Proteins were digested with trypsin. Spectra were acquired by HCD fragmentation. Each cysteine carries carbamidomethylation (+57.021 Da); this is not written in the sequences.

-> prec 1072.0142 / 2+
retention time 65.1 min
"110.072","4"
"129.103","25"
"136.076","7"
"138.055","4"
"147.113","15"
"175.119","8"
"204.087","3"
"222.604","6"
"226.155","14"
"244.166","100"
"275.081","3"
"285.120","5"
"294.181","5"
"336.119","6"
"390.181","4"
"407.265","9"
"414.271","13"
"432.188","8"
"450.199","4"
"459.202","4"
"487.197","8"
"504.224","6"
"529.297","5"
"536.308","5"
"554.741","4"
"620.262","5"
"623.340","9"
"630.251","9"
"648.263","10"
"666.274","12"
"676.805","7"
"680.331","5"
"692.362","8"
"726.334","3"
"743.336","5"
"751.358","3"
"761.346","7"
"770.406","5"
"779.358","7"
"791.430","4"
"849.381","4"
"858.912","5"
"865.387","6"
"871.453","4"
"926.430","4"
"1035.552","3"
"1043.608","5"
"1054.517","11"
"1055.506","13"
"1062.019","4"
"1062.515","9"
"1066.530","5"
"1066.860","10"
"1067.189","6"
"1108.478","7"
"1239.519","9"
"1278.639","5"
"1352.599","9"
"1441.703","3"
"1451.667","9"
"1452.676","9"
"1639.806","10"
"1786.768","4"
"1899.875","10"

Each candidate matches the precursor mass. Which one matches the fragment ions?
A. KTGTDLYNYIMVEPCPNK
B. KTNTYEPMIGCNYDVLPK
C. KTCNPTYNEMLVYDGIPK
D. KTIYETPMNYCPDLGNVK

It's C: KTCNPTYNEMLVYDGIPK. Series b and y, matched ions: 1 for A, 4 for B, 23 for C and 1 for D.

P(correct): 99%
Identified fragments:
147.113  y1 +K
244.166  y2 +P
414.271  y4 +GI
529.297  y5 +D
692.362  y6 +Y
791.430  y7 +V
1035.552  y9 +ML
1278.639  y11 +NE
1441.703  y12 +Y
1639.806  y14 +PT
390.181  b3 +KTC
504.224  b4 +N
865.387  b7 +PTY
1108.478  b9 +NE
554.741  b9^2
1239.519  b10 +M
620.262  b10^2
1352.599  b11 +L
676.805  b11^2
1451.667  b12 +V
726.334  b12^2
1786.768  b15 +YDG
1899.875  b16 +I
129.103  y1-18
226.155  y2-18
487.197  b4-17
275.081  int. CN
336.119  int. YDG
136.076  imm(Y)
1452.676  b12 13C